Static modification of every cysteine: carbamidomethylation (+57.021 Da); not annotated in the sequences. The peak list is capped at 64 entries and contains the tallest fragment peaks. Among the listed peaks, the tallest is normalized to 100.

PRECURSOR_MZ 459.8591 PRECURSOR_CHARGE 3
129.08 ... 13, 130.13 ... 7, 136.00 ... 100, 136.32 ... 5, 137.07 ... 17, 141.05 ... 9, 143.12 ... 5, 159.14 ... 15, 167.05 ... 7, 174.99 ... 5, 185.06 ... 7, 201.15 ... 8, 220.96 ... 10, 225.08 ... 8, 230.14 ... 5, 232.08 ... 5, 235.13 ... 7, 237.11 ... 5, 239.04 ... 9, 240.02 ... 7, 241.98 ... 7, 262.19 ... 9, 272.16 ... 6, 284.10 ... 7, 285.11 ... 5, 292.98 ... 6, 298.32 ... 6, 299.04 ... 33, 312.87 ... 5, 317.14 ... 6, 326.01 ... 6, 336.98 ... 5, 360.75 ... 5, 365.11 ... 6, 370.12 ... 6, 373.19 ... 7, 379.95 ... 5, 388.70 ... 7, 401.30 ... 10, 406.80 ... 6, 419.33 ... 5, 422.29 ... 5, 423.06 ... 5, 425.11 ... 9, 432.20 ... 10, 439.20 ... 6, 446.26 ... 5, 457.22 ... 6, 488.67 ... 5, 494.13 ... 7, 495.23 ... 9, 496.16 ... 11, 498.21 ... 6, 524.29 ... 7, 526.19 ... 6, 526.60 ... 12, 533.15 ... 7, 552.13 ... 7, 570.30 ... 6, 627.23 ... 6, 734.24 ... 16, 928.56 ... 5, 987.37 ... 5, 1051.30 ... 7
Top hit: YYGEMTHAMM(ox)K (confidence 0.50); YYGEMTHAM(ox)MK (confidence 0.45)
From protein: phosphoribulokinase (Tery_3654, Q10YF7)
Protein positions: 283-293
Precursor neutral mass: 1376.555 Da
Peak labels (top candidate): 136.00: imm(Y), 299.04: a2, 734.24: y6, 129.08: y1-H2O, 526.60: y9++, 496.16: y4, 425.11: y3, 495.23: b4-H2O, 373.19: b6++, 1051.30: y9, 317.14: y5++

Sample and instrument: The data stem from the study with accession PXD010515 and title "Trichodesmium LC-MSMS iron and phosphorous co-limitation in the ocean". The sample comes from Trichodesmium erythraeum IMS101. Sample details: strain: IMS101. The protein sample was treated with trypsin for digestion. Data were collected on Orbitrap Fusion. Fragments were measured at unit resolution, so match them within 0.5 m/z.